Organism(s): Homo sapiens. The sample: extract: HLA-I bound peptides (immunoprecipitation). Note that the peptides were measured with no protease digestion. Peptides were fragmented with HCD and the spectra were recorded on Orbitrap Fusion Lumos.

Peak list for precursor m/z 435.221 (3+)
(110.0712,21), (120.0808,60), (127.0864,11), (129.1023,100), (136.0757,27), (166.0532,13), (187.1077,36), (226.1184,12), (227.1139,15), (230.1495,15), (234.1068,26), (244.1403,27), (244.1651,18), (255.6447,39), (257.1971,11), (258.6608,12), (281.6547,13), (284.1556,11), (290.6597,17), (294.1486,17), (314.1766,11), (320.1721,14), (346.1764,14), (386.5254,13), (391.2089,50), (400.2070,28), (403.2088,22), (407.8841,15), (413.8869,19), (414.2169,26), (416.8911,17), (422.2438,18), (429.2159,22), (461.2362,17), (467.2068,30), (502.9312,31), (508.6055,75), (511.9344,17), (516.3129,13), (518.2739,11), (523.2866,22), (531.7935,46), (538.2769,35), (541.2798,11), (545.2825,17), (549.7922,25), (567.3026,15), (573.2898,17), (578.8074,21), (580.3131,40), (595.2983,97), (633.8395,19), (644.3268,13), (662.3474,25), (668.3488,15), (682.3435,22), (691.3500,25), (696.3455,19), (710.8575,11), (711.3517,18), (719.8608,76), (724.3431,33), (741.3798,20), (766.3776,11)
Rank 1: SRFFGEGTKKM(+15.99)
Estimated confidence: very strong, 99%
Molecular formula: C57H90N16O17S
Monoisotopic mass: 1302.6391 Da
Explained intensity: 38%
Backbone bonds with an ion: 9 of 10
Source protein: Apolipoprotein B-100 (APOB, P04114)
Organism: Homo sapiens
Stretches of unproven order: S1-R2
Assignments: {"166.0532": "y1", "294.1486": "y2", "422.2438": "y3", "523.2866": "y4", "580.3131": "y5", "290.6597": "y5²⁺", "766.3776": "y7", "244.1403": "b2", "391.2089": "b3", "538.2769": "b4", "595.2983": "b5", "724.3431": "b6", "230.1495": "y2-CH4SO", "516.3129": "y5-CH4SO", "258.6608": "y5-CH4SO²⁺", "281.6547": "y5-H2O²⁺", "691.3500": "y6-H2O", "346.1764": "y6-H2O²⁺", "227.1139": "b2-NH3", "567.3026": "a5", "696.3455": "a6", "413.8869": "precursor-CH4SO³⁺", "429.2159": "precursor-H2O³⁺", "120.0808": "F immonium"}